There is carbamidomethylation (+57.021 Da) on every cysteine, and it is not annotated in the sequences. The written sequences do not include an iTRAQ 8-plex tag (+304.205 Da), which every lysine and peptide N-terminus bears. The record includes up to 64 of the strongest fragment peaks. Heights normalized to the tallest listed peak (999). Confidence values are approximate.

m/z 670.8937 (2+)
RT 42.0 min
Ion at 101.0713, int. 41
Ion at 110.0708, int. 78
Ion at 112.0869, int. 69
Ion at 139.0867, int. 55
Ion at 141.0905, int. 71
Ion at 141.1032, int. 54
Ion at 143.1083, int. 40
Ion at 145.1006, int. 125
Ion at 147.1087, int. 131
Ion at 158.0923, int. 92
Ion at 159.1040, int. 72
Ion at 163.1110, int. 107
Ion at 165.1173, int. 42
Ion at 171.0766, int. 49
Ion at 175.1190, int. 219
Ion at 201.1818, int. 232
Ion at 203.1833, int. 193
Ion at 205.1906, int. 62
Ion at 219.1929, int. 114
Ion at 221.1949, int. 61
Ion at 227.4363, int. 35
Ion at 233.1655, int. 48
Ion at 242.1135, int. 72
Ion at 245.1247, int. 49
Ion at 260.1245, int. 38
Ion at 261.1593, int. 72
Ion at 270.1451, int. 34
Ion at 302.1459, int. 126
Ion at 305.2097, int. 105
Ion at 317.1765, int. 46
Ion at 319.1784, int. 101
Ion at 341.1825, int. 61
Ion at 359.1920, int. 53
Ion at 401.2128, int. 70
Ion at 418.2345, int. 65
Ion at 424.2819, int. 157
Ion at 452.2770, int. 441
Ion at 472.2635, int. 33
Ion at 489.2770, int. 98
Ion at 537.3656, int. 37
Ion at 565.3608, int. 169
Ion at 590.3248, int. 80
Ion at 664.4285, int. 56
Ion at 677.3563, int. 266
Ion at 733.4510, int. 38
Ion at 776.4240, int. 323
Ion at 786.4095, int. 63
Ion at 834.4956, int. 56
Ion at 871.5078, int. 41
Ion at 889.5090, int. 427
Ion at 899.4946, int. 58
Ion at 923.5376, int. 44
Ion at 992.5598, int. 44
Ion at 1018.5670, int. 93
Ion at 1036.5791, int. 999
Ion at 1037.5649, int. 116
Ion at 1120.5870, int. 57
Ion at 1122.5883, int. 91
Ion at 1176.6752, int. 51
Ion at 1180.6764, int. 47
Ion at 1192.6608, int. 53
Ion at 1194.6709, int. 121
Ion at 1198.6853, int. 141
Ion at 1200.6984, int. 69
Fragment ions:
y1 +R: 175.1190
y3 +GS: 319.1784
y4 +V: 418.2345
y5 +A: 489.2770
y6 +T: 590.3248
y7 +S: 677.3563
y8 +V: 776.4240
y9 +I: 889.5090
b1 +F: 452.2770
b2 +I: 565.3608
b3 +V: 664.4285
b6 +STA: 923.5376
y1-NH3: 158.0923
y2-NH3: 245.1247
y3-NH3: 302.1459
y4-NH3: 401.2128
y9-H2O: 871.5078
b4-H2O: 733.4510
b5-H2O: 834.4956
a1: 424.2819
a2: 537.3656
internal-STA-H2O: 242.1135
internal-STA: 260.1245
internal-VSTA: 359.1920
immonium R-NH3: 112.0869
cleaved tag: 305.2097
Possible peptides: {"FIVSTAVGSR": "99%"}
Molecular formula: C53[13C]7H101N16[15N]O17
Calculated monoisotopic mass: 1339.7767 Da
Mass error: -2.8 ppm
Matched intensity: 46%
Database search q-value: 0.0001

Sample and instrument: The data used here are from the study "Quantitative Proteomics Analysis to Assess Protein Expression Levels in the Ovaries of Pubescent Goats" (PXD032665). The analysed material came from Capra hircus. Experimental condition: strain: Anhui white goat; material: ovary; itraq mix: prepubertal and pubertal ovaries. Enzymatic digestion was performed using trypsin. The instrument used was Q Exactive HF.